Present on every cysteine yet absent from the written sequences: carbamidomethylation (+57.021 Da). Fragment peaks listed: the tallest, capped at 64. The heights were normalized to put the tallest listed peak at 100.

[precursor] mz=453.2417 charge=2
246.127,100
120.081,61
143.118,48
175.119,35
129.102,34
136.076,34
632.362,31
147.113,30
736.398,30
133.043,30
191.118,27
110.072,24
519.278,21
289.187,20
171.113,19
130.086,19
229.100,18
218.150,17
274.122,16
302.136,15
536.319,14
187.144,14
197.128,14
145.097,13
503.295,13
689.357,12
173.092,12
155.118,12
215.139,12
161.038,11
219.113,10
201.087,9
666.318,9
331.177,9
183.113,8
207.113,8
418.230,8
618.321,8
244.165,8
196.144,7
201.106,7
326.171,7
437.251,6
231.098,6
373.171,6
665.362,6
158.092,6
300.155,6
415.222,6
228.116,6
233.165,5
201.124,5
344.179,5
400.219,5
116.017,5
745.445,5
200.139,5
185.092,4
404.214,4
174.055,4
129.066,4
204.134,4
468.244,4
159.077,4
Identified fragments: 147.113 y1 +K, 218.150 y2 +A, 289.187 y3 +A, 418.230 y4 +E, 519.278 y5 +T, 632.362 y6 +L, 745.445 y7 +L, 274.122 b2 +CL, 129.102 y1-H2O, 130.086 y1-NH3, 200.139 y2-H2O, 201.124 y2-NH3, 400.219 y4-H2O, 201.106 y4-NH3++, 133.043 a1, 246.127 a2, 302.136 internal TEA, 326.171 internal LTE-H2O, 344.179 internal LTE, 373.171 internal TEAA, 415.222 internal LTEA
Peptide: CLLTEAAK [99%]
Mass error: +0.0 ppm | Order not shown by the fragments: none

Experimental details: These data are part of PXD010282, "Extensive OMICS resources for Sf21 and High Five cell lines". The study's record names Spodoptera frugiperda and Trichoplusia ni. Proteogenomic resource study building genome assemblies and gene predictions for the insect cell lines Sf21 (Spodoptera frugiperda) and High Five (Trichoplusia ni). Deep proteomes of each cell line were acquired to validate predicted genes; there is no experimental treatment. Conditions of this sample: strain: Sf21; material: cells; extract: tryptic peptides, high pH reversed-phase prefractionated; method: MaxQuant Andromeda peak list, HCD FTMS. Proteins were proteolysed with trypsin. Peaks come from MaxQuant's processed lists, in which most multiply charged fragments are given as 1+.